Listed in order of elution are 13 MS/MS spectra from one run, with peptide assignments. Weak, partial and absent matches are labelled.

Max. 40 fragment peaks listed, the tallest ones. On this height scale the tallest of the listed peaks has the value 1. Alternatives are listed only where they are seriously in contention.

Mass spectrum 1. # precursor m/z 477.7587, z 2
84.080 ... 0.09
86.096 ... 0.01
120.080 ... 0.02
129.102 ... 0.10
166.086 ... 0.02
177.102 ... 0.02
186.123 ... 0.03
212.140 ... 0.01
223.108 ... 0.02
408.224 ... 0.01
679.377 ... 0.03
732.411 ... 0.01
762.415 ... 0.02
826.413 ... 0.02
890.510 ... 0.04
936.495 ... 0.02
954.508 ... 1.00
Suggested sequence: KM[+15.9949]TGIGKGF
Estimated confidence: 90%
Mods: oxidation on M2
Monoisotopic mass: 953.5004 Da
Bond coverage: 5 of 8
Organism: Homo sapiens
Peaks accounted for: imm(K-NH3) 84.080 | imm(L/I) 86.096 | imm(F) 120.080 | y1 166.086 | b2-CH4SO 212.140 | y2 223.108 | y4 408.224 | y7 679.377 | b7 732.411 | y8-CH4SO 762.415 | y8 826.413 | p 954.508

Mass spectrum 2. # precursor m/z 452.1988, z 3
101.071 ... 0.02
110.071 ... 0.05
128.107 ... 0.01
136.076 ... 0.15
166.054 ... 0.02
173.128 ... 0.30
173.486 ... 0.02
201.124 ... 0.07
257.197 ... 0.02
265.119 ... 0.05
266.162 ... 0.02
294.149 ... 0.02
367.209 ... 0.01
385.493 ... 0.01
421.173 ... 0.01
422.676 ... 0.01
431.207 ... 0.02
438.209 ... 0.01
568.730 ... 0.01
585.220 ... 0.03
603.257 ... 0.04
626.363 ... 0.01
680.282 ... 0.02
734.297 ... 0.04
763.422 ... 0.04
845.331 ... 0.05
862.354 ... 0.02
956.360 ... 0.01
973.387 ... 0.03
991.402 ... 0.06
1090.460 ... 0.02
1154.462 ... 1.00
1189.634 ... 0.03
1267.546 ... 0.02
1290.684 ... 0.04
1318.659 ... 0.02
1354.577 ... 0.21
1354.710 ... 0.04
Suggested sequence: SLYEQMGDHKM[+15.9949]
Estimated confidence: 99%
Mods: oxidation on M11
Monoisotopic mass: 1353.5693 Da
Bond coverage: 9 of 10
Organism: Homo sapiens
Peaks accounted for: imm(Q) 101.071 | imm(H) 110.071 | imm(Y) 136.076 | y1 166.054 | a2 173.128 | b2 201.124 | int HK 266.162 | y2 294.149 | y3-CH4SO 367.209 | y9 3+ 385.493 | int YEQ 421.173 | y7-H2O 2+ 422.676 | y3 431.207 | int GDHK 438.209 | y9-H2O 2+ 568.730 | y5 603.257 | y6 734.297 | y7-NH3 845.331 | y7 862.354 | y8-H2O 973.387 | y8 991.402 | y9-CH4SO 1090.460 | y9 1154.462 | y10 1267.546 | p 1354.577

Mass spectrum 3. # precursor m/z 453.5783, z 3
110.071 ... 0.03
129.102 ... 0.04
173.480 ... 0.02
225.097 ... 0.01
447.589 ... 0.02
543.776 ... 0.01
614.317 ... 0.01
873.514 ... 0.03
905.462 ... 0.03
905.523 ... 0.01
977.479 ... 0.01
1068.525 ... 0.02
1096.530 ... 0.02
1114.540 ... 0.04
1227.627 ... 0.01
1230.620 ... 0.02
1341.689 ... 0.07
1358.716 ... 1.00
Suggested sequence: KLNGPQDHSHLL
Estimated confidence: 90%
Mods: none
Monoisotopic mass: 1357.7102 Da
Bond coverage: 4 of 11
Organism: Homo sapiens
Peaks accounted for: imm(H) 110.071 | b11 2+ 614.317 | b9 977.479 | b10-H2O 1096.530 | b10 1114.540 | b11 1227.627 | y11 1230.620 | p 1358.716

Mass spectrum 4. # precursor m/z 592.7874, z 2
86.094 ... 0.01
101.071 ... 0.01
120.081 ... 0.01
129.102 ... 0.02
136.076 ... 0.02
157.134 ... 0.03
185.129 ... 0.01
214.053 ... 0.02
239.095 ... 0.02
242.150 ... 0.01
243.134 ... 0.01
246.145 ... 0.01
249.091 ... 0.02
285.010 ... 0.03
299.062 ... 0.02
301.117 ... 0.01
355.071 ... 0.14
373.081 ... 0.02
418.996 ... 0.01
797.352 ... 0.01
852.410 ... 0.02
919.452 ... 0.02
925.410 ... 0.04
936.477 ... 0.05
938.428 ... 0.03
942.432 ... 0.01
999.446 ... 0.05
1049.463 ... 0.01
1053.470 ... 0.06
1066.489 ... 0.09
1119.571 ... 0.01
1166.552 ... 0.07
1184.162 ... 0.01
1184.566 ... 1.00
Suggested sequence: TM[+15.9949]SEKGFQQI
Estimated confidence: 90%
Mods: oxidation on M2
Monoisotopic mass: 1183.5543 Da
Bond coverage: 4 of 9
Organism: Homo sapiens
Peaks accounted for: imm(Q) 101.071 | imm(F) 120.081 | y2-H2O 242.150 | y2-NH3 243.134 | b2 249.091 | b7 797.352 | y8-NH3 919.452 | b8 925.410 | y8 936.477 | b9 1053.470 | y9-NH3 1066.489 | p 1184.566

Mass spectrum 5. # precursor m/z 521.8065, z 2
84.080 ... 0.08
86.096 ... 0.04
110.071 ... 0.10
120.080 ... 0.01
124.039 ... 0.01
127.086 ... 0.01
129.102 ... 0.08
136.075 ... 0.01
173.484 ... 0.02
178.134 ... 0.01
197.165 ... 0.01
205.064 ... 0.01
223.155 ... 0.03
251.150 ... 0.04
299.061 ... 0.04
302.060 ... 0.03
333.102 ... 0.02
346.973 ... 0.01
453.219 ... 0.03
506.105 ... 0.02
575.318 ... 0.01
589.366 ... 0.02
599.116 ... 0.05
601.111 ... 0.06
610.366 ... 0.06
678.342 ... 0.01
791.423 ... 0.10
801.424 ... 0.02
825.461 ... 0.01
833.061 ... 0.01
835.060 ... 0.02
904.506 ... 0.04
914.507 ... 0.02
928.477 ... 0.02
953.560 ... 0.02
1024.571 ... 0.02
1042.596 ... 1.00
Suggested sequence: KLAQRLQDA
Estimated confidence: 45%
Runners-up: KLADKFIHA - 20%; another sequence or form - 35%
Peaks accounted for for the first candidate: imm(K-NH3) 84.080 | imm(L/I) 86.096 | y7 801.424 | y8 914.507 | b8 953.560 | p 1042.596

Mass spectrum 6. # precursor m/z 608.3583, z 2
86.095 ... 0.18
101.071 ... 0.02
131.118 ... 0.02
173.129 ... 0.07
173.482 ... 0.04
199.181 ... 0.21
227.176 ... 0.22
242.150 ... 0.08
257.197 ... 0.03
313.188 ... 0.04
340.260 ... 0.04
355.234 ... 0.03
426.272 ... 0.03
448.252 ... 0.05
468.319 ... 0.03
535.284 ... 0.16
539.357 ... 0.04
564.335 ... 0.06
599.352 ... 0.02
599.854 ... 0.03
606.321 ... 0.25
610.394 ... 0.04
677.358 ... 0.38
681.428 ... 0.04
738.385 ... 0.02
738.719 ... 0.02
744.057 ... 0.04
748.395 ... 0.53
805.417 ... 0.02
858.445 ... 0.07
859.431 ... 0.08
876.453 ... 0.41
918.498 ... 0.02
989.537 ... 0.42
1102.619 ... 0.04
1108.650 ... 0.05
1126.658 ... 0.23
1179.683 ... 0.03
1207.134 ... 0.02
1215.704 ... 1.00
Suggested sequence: ILLQAAASTTRA
Estimated confidence: 99%
Mods: none
Monoisotopic mass: 1214.6983 Da
Bond coverage: 9 of 11
Organism: Homo sapiens
Peaks accounted for: imm(L/I) 86.095 | imm(Q) 101.071 | a2 199.181 | b2 227.176 | int LQ 242.150 | int LQA 313.188 | b3 340.260 | int LLQ 355.234 | int LLQA 426.272 | y4 448.252 | b4 468.319 | y5 535.284 | b5 539.357 | p-H2O 2+ 599.352 | y6 606.321 | b6 610.394 | y7 677.358 | b7 681.428 | y8 748.395 | y9-H2O 858.445 | y9-NH3 859.431 | y9 876.453 | y10 989.537 | y11 1102.619 | b11-H2O 1108.650 | b11 1126.658 | p 1215.704

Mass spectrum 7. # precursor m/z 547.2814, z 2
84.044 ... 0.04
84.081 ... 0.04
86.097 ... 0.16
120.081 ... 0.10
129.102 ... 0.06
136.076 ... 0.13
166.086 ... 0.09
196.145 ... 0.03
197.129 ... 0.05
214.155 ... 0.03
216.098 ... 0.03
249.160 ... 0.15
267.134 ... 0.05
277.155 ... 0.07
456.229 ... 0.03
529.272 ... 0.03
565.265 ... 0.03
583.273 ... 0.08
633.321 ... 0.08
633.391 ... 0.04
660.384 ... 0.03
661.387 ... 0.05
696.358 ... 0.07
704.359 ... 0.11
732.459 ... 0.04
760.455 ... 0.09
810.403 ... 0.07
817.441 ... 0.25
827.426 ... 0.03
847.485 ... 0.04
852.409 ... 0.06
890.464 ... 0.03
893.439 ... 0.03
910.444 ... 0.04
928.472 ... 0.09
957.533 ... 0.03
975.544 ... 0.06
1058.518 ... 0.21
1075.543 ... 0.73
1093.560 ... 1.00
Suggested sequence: QLDKDINTF
Estimated confidence: 90%
Mods: none
Monoisotopic mass: 1092.5451 Da
Bond coverage: 3 of 8
Organism: Homo sapiens
Peaks accounted for: imm(Q-NH3) 84.044 | imm(K-NH3) 84.081 | imm(L/I) 86.097 | imm(F) 120.081 | y1 166.086 | a2 214.155 | y2 267.134 | b8-NH3 2+ 456.229 | b5-NH3 583.273 | b6-NH3 696.358 | b7-NH3 810.403 | b7 827.426 | y7 852.409 | b8 928.472

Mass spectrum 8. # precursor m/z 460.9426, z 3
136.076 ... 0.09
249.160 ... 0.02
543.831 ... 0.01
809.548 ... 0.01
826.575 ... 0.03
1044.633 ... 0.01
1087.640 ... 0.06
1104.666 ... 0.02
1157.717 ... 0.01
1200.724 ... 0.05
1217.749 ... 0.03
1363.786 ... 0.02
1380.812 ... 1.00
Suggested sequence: YLYDRLLRIR
Estimated confidence: 90%
Mods: none
Monoisotopic mass: 1379.8038 Da
Bond coverage: 3 of 9
Organism: Homo sapiens
Peaks accounted for: imm(Y) 136.076 | a2 249.160 | y8-H2O 2+ 543.831 | y6-NH3 809.548 | y6 826.575 | y8-NH3 1087.640 | y8 1104.666 | y9-NH3 1200.724 | y9 1217.749 | p 1380.812

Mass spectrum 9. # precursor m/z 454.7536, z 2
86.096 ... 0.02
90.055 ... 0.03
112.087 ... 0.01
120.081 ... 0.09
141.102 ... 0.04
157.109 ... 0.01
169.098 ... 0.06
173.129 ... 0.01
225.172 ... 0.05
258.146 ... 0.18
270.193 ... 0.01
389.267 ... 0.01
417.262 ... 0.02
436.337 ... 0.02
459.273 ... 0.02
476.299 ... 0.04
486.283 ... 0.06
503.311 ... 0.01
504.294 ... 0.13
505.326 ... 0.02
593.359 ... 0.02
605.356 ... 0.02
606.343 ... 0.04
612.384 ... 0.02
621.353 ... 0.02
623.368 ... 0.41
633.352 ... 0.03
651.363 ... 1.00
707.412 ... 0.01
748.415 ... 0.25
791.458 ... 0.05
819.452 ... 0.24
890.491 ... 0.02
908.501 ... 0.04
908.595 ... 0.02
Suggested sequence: RLFSFPAA
Estimated confidence: 99%
Mods: none
Monoisotopic mass: 907.4916 Da
Bond coverage: 6 of 7
Organism: Homo sapiens
Peaks accounted for: imm(L/I) 86.096 | y1 90.055 | imm(R-NH3) 112.087 | imm(F) 120.081 | int PA-CO 141.102 | int PA 169.098 | y3 258.146 | b2 270.193 | a3 389.267 | b3 417.262 | a4 476.299 | b4-H2O 486.283 | b4 504.294 | a5 623.368 | b5-H2O 633.352 | b5 651.363 | b6 748.415 | a7 791.458 | b7 819.452 | p 908.501

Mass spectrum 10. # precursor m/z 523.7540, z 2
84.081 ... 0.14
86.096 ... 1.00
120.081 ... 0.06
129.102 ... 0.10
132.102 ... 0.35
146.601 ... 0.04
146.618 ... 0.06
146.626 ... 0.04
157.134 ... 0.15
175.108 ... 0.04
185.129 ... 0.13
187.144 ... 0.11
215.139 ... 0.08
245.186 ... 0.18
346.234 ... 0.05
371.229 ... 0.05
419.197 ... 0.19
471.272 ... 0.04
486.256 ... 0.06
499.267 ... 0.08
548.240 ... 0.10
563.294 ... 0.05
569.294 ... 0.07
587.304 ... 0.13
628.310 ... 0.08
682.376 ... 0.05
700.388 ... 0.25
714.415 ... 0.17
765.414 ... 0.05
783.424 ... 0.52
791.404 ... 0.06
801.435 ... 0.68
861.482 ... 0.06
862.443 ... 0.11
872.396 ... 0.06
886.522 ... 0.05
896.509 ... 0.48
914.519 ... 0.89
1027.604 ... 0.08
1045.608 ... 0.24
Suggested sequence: ALAGWEPM[+15.9949]GV
Estimated confidence: 90%
Mods: oxidation on M8
Monoisotopic mass: 1045.4903 Da
Bond coverage: 4 of 9
Organism: Homo sapiens
Peaks accounted for: imm(L/I) 86.096 | a2 157.134 | y2 175.108 | b2 185.129 | y4 419.197 | a5 471.272 | b5 499.267 | y5 548.240 | b6 628.310 | b8 872.396

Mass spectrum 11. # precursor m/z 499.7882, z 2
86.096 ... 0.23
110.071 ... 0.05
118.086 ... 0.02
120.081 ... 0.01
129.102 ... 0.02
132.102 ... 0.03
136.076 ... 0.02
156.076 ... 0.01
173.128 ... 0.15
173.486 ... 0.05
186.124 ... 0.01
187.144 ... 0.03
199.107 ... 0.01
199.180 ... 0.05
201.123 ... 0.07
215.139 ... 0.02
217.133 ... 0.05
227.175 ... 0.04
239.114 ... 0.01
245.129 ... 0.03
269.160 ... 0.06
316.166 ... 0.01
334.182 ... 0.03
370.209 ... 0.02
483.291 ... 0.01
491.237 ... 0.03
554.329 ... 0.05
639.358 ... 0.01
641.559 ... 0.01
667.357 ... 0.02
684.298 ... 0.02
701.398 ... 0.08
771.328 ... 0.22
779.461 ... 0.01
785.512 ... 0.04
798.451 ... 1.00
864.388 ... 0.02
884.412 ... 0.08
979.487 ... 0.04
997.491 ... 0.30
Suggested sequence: SLPFALTHL
Estimated confidence: 99%
Mods: none
Monoisotopic mass: 997.5597 Da
Bond coverage: 7 of 8
Organism: Homo sapiens
Peaks accounted for: imm(L/I) 86.096 | imm(H) 110.071 | imm(F) 120.081 | y1 132.102 | a2 173.128 | int LT-CO 187.144 | b2 201.123 | int LT 215.139 | int PF-CO 217.133 | int TH 239.114 | int PF 245.129 | y2 269.160 | int PFA 316.166 | y3 370.209 | y4 483.291 | y5 554.329 | int PFALTH 667.357 | y6 701.398 | y7 798.451

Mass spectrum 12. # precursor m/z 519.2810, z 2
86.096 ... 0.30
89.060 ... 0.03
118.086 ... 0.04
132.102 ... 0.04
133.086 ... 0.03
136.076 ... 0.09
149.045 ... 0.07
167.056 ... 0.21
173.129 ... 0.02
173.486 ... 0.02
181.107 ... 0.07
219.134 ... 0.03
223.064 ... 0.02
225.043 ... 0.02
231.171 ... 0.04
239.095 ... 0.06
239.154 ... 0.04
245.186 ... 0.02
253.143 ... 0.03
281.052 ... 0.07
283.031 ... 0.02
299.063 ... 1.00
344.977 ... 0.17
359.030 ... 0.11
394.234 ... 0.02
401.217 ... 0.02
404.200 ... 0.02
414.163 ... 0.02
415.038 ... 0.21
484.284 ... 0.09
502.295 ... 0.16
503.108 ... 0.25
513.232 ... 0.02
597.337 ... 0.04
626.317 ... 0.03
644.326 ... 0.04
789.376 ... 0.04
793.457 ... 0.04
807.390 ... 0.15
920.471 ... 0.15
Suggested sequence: TQDSVIYLV
Estimated confidence: 90%
Mods: none
Monoisotopic mass: 1036.5441 Da
Bond coverage: 3 of 8
Organism: Homo sapiens
Peaks accounted for: imm(L/I) 86.096 | y1 118.086 | imm(Y) 136.076 | y2 231.171 | y3 394.234 | b4-H2O 414.163 | b5-H2O 513.232 | b6-H2O 626.317 | b6 644.326 | b7-H2O 789.376 | b7 807.390 | b8 920.471

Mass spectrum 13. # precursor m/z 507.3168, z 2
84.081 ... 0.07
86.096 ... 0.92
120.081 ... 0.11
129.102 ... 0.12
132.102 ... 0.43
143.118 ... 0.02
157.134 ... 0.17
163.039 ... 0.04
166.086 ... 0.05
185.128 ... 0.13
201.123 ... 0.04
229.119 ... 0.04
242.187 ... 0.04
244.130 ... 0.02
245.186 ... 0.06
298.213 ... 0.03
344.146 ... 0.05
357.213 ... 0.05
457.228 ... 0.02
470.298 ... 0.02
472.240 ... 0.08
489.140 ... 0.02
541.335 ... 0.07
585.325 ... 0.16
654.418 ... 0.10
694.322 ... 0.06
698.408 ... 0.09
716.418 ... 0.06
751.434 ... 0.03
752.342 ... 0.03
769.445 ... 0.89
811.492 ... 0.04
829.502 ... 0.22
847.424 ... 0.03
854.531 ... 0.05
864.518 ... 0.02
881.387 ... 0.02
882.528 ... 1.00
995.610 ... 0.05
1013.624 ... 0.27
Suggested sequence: ALLKDLDIL
Estimated confidence: 99%
Mods: none
Monoisotopic mass: 1012.6168 Da
Bond coverage: 6 of 8
Organism: Homo sapiens
Peaks accounted for: imm(K-NH3) 84.081 | imm(L/I) 86.096 | y1 132.102 | a2 157.134 | b2 185.128 | int DL-CO 201.123 | int DL 229.119 | int LK 242.187 | int KD 244.130 | y2 245.186 | b3 298.213 | int DLD 344.146 | int LKD 357.213 | int DLDI 457.228 | int LLKD 470.298 | int KDLD 472.240 | b5 541.335 | b6 654.418 | y6-H2O 698.408 | y6 716.418 | b7-H2O 751.434 | b7 769.445 | y7-H2O 811.492 | y7 829.502 | a8 854.531 | b8-H2O 864.518 | b8 882.528 | p 1013.624

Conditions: The analysed material came from Homo sapiens. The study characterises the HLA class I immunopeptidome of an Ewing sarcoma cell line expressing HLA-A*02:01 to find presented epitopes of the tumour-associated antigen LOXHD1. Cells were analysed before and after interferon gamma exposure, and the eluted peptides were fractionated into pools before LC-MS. The sample: run type: fraction series; strain: SK-N-MC expressing HLA-A*02:01; material: cells; health: Ewing sarcoma; treatment: untreated; extract: HLA class I peptides (bb7.2 immunoprecipitation); fraction: 7. Digestion: none; peptides measured without protease treatment. Instrument for these spectra: Orbitrap Fusion.